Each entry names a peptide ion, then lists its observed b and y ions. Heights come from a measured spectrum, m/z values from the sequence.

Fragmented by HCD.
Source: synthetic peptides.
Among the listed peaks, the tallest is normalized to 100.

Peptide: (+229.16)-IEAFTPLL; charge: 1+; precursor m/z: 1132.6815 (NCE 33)
245.186 | 3 (y2); 342.239 | 18 (y3); 343.254 | 38 (b1); 443.286 | 7 (y4); 472.297 | 69 (b2); 543.334 | 84 (b3);
690.402 | 100 (b4); 791.450 | 95 (b5); 888.503 | 2 (b6); 1001.587 | 9 (b7)

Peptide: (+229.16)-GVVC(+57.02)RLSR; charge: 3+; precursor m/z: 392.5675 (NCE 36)
175.119 | 100 (y1); 262.151 | 12 (y2); 266.172 | 5 (y4^2); 287.192 | 14 (b1); 346.187 | 3 (y5^2); 375.235 | 27 (y3);
386.260 | 61 (b2); 395.721 | 5 (y6^2); 401.234 | 12 (b5^2); 457.776 | 3 (b6^2); 485.328 | 22 (b3); 501.292 | 10 (b7^2);
531.336 | 18 (y4); 645.359 | 3 (b4)

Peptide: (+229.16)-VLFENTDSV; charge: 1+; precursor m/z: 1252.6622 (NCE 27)
329.239 | 43 (b1); 442.323 | 55 (b2); 535.236 | 2 (y5); 589.391 | 46 (b3); 664.278 | 1 (y6); 718.434 | 70 (b4);
811.347 | 3 (y7); 832.477 | 39 (b5); 924.431 | 8 (y8); 933.524 | 31 (b6); 1048.551 | 100 (b7); 1135.583 | 32 (b8)

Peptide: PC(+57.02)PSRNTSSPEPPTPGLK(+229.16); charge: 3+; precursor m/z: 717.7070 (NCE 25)
258.091 | 17 (b2); 322.221 | 14 (y4^2); 376.276 | 4 (y1); 469.797 | 100 (y7^2); 489.360 | 1 (y2); 494.219 | 3 (b9^2);
546.381 | 4 (y3); 582.845 | 4 (y9^2); 607.267 | 8 (b11^2); 643.434 | 32 (y4); 655.793 | 6 (b12^2); 744.482 | 4 (y5);
754.844 | 5 (b14^2); 841.534 | 12 (y6); 938.587 | 12 (y7); 947.515 | 6 (y16^2); 987.431 | 6 (b9); 1213.527 | 33 (b11)